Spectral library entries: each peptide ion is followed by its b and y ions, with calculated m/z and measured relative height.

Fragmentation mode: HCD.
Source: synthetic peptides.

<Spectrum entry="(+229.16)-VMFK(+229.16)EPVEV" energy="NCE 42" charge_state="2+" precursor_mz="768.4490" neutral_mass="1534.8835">
<mz>247.129 329.239 443.250 460.279 482.806 547.328 595.854 607.348 645.388 709.910 929.551 964.605 1076.619 1093.648 1207.659</mz>
<height>4 100 8 78 32 76 33 42 19 10 7 5 4 5 9</height>
<ion>"y2" "b1" "y4" "b2" "b4²⁺" "b5²⁺" "b6²⁺" "b3" "b7²⁺" "b8²⁺" "y6" "b4" "y7" "b5" "y8"</ion>
</Spectrum>

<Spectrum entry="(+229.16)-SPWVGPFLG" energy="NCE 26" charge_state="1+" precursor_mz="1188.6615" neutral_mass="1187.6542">
<mz>317.202 433.245 490.266 589.334 600.334 699.403 756.424 853.477 872.466 1000.545 1113.629</mz>
<height>13 4 6 6 32 100 45 2 53 17 40</height>
<ion>"b1" "y4" "y5" "y6" "b3" "b4" "b5" "b6" "y8" "b7" "b8"</ion>
</Spectrum>

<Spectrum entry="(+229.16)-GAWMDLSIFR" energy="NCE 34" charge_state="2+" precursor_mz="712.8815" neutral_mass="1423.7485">
<mz>175.119 287.192 322.187 358.229 522.303 544.308 635.388 675.349 750.414 790.376 881.455 903.460 990.492 1067.534 1103.576 1138.571 1250.644</mz>
<height>42 11 4 17 3 18 100 12 5 91 8 12 26 12 12 5 10</height>
<ion>"y1" "b1" "y2" "b2" "y4" "b3" "y5" "b4" "y6" "b5" "y7" "b6" "b7" "y8" "b8" "y9" "b9"</ion>
</Spectrum>

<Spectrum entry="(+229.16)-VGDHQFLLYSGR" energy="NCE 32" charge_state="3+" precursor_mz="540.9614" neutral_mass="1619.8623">
<mz>175.119 232.140 319.172 319.677 329.239 383.706 457.240 482.236 501.287 513.782 560.799 570.324 595.320 638.346 651.856 708.404 766.405 855.472 983.531</mz>
<height>9 3 9 19 2 100 46 34 40 15 3 4 48 49 1 48 4 55 8</height>
<ion>"y1" "y2" "y3" "b4²⁺" "b1" "b5²⁺" "b6²⁺" "y4" "b3" "b7²⁺" "y9²⁺" "b8²⁺" "y5" "b4" "b9²⁺" "y6" "b5" "y7" "y8"</ion>
</Spectrum>

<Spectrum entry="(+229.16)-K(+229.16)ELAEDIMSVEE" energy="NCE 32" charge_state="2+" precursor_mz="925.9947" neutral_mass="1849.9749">
<mz>148.060 277.103 376.171 463.203 572.834 587.428 594.244 629.376 694.897 716.471 738.413 787.947 829.555 852.468 900.592 1029.635 1144.661 1257.745 1388.786 1475.818</mz>
<height>1 6 2 1 100 3 2 61 60 3 70 11 3 30 3 3 13 9 6 4</height>
<ion>"y1" "y2" "y3" "y4" "b6²⁺" "b1" "y5" "b7²⁺" "b8²⁺" "b2" "b9²⁺" "b10²⁺" "b3" "b11²⁺" "b4" "b5" "b6" "b7" "b8" "b9"</ion>
</Spectrum>

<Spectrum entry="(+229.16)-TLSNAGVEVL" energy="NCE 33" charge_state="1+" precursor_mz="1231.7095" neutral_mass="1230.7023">
<mz>331.218 444.302 531.334 645.377 716.414 773.435 872.504 1001.547 1100.615</mz>
<height>36 36 29 64 51 78 67 100 44</height>
<ion>"b1" "b2" "b3" "b4" "b5" "b6" "b7" "b8" "b9"</ion>
</Spectrum>

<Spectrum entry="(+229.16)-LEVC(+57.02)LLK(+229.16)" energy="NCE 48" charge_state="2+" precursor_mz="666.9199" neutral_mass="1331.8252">
<mz>343.254 376.276 472.297 489.360 571.365 602.444 731.396 762.474 844.480 861.543 957.564 990.586</mz>
<height>53 55 100 26 32 10 38 11 10 5 3 3</height>
<ion>"b1" "y1" "b2" "y2" "b3" "y3" "b4" "y4" "b5" "y5" "b6" "y6"</ion>
</Spectrum>

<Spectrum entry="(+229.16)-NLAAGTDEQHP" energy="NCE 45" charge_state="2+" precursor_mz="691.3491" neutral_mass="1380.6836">
<mz>116.071 253.130 344.213 457.297 528.334 599.371 656.393 757.441 872.468 1001.510 1129.569</mz>
<height>10 14 69 75 100 56 29 14 64 23 6</height>
<ion>"y1" "y2" "b1" "b2" "b3" "b4" "b5" "b6" "b7" "b8" "b9"</ion>
</Spectrum>

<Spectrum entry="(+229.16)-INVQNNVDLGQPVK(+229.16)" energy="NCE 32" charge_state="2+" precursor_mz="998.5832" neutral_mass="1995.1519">
<mz>343.254 376.276 457.297 475.344 556.366 572.397 684.424 700.456 757.477 798.467 870.561 912.510 985.588 1011.578 1084.656 1126.605 1198.699 1239.689 1296.711 1312.742 1424.770 1440.801 1539.869 1620.891 1653.912</mz>
<height>26 56 29 3 24 100 22 6 22 12 28 14 14 11 5 28 5 8 8 6 18 5 2 3 3</height>
<ion>"b1" "y1" "b2" "y2" "b3" "y3" "b4" "y4" "y5" "b5" "y6" "b6" "y7" "b7" "y8" "b8" "y9" "b9" "b10" "y10" "b11" "y11" "y12" "b13" "y13"</ion>
</Spectrum>

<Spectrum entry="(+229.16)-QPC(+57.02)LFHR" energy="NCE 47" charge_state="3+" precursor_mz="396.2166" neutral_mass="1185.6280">
<mz>120.081 156.593 175.119 312.178 358.229 455.282 459.246 572.330 615.312</mz>
<height>24 4 46 14 100 5 9 2 2</height>
<ion>"immonium F" "y2²⁺" "y1" "y2" "b1" "b2" "y3" "y4" "b3"</ion>
</Spectrum>